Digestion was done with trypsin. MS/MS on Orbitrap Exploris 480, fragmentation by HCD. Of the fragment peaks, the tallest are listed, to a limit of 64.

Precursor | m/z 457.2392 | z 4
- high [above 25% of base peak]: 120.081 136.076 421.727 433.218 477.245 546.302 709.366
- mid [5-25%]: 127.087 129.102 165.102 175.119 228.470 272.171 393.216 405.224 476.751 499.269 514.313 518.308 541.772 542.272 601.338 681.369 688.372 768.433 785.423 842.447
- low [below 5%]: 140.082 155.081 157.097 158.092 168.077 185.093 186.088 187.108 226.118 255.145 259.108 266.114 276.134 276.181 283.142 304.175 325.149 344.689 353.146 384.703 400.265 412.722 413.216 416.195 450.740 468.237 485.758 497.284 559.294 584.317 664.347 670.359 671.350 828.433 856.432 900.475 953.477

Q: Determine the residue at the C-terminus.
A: Arginine, written R.

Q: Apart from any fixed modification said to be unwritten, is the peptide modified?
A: No, nothing to report.

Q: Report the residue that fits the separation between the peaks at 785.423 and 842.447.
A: The gap amounts to 57.024; the matching residue is glycine (G) at residue mass 57.021.

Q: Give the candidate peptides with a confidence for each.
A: {"RFELYFQGPSSNKPR": "99%"}

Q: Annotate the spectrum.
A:
ion	m/z
y1 +R	175.12
y2 +P	272.17
y3 +K	400.27
y4 +N	514.31
y5 +S	601.34
y6 +S	688.37
y6(2+)	344.69
y7 +P	785.42
y7(2+)	393.22
y8 +G	842.45
y8(2+)	421.73
y9(2+) +Q	485.76
y10(2+) +F	559.29
b2 +RF	304.18
b3 +E	433.22
b4 +L	546.30
b5 +Y	709.37
b6 +F	856.43
y1-NH3	158.09
y2-NH3	255.15
y4-NH3	497.28
y5-NH3	584.32
y6-H2O	670.36
y6-NH3	671.35
y7-NH3(2+)	384.70
y8-H2O(2+)	412.72
y8-NH3(2+)	413.22
y9-NH3	953.48
y9-H2O(2+)	476.75
y9-NH3(2+)	477.25
b3-NH3	416.20
a2	276.18
a3	405.22
a4	518.31
a5	681.37
a6	828.43
int(GP-CO)	127.09
int(GP)	155.08
int(PS-CO)	157.10
int(PS)	185.09
int(QG)	186.09
int(FQ)	276.13
int(QGP)	283.14
imm F	120.08
imm Y	136.08

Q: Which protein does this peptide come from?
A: DNA replication licensing factor MCM7 (MCM7, P33993), residues 133 to 147.

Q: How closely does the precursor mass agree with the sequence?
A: Compared with the calculated m/z (457.2391), the error amounts to +0.3 ppm.

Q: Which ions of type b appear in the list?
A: b2, b3, b4, b5 and b6.

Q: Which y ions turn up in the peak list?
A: y1, y2, y3, y4, y5, y6, y7, y8, y9 and y10.